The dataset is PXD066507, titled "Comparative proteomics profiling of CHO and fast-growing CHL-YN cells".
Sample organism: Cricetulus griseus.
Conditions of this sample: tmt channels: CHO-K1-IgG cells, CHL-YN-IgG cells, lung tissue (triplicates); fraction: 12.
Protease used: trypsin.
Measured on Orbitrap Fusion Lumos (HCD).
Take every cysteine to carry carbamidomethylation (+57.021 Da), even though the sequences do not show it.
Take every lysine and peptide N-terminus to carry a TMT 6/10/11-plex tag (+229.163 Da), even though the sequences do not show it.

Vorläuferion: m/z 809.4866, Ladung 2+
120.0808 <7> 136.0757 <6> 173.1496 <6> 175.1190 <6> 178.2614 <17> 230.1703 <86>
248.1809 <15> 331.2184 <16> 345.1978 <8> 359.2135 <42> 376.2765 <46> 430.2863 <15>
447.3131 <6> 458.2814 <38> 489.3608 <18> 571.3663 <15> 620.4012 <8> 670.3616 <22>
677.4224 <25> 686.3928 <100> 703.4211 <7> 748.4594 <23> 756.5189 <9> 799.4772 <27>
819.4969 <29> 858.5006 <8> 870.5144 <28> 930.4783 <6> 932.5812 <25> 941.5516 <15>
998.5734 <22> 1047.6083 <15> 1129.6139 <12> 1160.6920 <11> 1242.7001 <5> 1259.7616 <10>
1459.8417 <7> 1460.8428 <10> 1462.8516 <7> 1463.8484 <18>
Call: EVLDIAAGMIK
Match probability: 0.99
Modified residues: only the fixed ones; Elemental formula: C67[13C]8H130N14[15N]2O20S; Share of listed intensity explained: 79%; Bond coverage: 10 of 10; Order not fixed by the main ion series: none
Ion assignments: whole tag 230.1703, a1 331.2184, b1 359.2135, y1 376.2765, a2 430.2863, b2 458.2814, y2 489.3608, b3 571.3663, y3 620.4012, y4 677.4224, b4 686.3928, y5 748.4594, b5 799.4772, y6 819.4969, b6 870.5144, y7 932.5812, b7 941.5516, b8 998.5734, y8 1047.6083, b9 1129.6139, y9 1160.6920, b10 1242.7001, y10 1259.7616